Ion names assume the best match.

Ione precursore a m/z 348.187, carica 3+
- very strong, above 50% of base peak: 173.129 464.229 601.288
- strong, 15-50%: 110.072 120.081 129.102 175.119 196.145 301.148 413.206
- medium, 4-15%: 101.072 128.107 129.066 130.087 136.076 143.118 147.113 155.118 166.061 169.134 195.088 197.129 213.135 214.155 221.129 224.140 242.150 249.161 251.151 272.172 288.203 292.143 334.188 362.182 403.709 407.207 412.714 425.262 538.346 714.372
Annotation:
m/z 101.07: Imm-Q
m/z 110.07: Imm-H
m/z 173.13: a2
m/z 175.12: y1
m/z 195.09: internal HG
m/z 214.16: internal IQ-CO
m/z 242.15: internal IQ
m/z 251.15: internal IH
m/z 292.14: y5-H2O++
m/z 301.15: y5++
m/z 407.21: y3
m/z 412.71: y7-H2O++
m/z 413.21: y7-NH3++
m/z 464.23: y4
m/z 601.29: y5
m/z 714.37: y6
Top candidate: SIQIHGTMR (prob. 99%)
Modified residues: none | Formula: C43H75N15O13S | Calculated mass: 1041.5389 Da | Explained intensity: 65% | Backbone bonds with an ion: 5 of 8 | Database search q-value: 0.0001 | Protein: Extended synaptotagmin-2 (ESYT2, A0FGR8) | Order not fixed by the main ion series: S1-Q3, T7-M8

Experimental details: Recorded for this sample: material: SDS-PAGE gel band of immunoprecipitate; treatment: immunoprecipitation with monoclonal antibody; extract: antibody pull-down, in-gel digest. The protease used was trypsin. Peptides were fragmented with HCD.